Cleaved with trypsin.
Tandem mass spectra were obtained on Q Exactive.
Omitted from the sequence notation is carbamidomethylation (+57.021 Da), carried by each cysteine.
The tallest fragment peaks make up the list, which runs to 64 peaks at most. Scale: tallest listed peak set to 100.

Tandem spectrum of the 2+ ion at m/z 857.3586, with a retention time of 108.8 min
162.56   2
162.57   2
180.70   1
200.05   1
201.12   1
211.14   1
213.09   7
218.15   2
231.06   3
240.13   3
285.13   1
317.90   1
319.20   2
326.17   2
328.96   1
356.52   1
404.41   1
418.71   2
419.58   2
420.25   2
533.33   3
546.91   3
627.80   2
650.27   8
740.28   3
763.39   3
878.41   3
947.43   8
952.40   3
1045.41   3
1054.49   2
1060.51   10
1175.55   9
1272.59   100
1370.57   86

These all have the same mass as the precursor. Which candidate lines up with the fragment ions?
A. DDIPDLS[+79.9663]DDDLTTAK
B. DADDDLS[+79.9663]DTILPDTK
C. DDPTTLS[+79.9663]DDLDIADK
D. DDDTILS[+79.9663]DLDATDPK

Option: A; peptide: DDIPDLS[+79.9663]DDDLTTAK.

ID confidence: confident, 99%
Interpreted peaks:
218.15  y2
319.20  y3
420.25  y4
533.33  y5
763.39  y7
878.41  y8
1045.41  y9
1370.57  y12
231.06  b2
201.12  y2-NH3
947.43  y9-H3PO4
1060.51  y10-H3PO4
1175.55  y11-H3PO4
1272.59  y12-H3PO4
211.14  int. IP
213.09  int. PD
326.17  int. DIP